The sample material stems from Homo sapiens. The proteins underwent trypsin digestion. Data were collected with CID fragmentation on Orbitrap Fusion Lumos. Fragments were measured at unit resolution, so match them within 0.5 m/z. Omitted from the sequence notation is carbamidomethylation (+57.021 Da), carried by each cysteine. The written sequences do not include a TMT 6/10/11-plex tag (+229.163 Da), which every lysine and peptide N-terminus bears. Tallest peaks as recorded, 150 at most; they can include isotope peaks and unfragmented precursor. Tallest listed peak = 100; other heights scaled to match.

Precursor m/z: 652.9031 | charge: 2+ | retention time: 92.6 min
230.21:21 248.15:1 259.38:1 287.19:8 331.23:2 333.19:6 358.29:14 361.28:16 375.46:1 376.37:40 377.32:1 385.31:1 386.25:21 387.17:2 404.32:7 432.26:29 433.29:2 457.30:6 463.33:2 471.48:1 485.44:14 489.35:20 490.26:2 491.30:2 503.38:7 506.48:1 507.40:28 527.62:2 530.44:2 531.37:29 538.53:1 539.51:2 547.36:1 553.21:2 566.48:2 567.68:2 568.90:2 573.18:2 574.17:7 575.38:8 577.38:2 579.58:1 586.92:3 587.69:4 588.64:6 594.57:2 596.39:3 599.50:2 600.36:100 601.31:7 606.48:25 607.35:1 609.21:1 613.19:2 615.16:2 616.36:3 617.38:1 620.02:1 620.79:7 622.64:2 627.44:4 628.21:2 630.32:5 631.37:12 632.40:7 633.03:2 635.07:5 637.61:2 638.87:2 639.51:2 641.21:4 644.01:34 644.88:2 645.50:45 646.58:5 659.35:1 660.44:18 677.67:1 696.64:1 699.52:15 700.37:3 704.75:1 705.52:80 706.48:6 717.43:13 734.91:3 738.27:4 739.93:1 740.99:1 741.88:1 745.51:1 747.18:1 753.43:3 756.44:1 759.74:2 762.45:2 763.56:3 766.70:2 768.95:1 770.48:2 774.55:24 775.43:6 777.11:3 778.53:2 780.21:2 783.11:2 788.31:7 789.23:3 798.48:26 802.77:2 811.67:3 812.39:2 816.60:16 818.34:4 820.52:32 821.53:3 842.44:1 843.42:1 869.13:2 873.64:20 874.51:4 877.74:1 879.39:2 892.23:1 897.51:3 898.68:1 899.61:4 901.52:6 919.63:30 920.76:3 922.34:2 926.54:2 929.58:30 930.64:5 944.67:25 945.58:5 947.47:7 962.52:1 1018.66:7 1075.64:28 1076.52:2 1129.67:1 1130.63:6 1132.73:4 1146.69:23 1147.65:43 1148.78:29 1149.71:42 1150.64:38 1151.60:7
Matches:
#1 GVVDVVMK 99%
Elemental formula: C53[13C]8H107N11[15N]2O15S
Precursor error: -1.8 ppm
Bond coverage: 7 of 7
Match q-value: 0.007
Source protein: Ribosome-releasing factor 2, mitochondrial (GFM2, Q969S9)
Taxon: Homo sapiens
Order not shown by the fragments: none
Annotated peaks: 287.19 -> b1; 358.29 -> a2 or y1-H2O; 376.37 -> y1; 377.32 -> y1 M+1; 386.25 -> b2; 387.17 -> b2 M+1; 457.30 -> a3; 485.44 -> b3; 489.35 -> y2-H2O; 490.26 -> y2-H2O M+1; 507.40 -> y2; 600.36 -> b4; 601.31 -> b4 M+1; 606.48 -> y3; 607.35 -> y3 M+1; 644.01 -> parent-H2O++; 699.52 -> b5; 700.37 -> b5 M+1; 705.52 -> y4; 706.48 -> y4 M+1; 798.48 -> b6; 820.52 -> y5; 821.53 -> y5 M+1; 919.63 -> y6; 920.76 -> y6 M+1; 929.58 -> b7; 930.64 -> b7 M+1; 1018.66 -> y7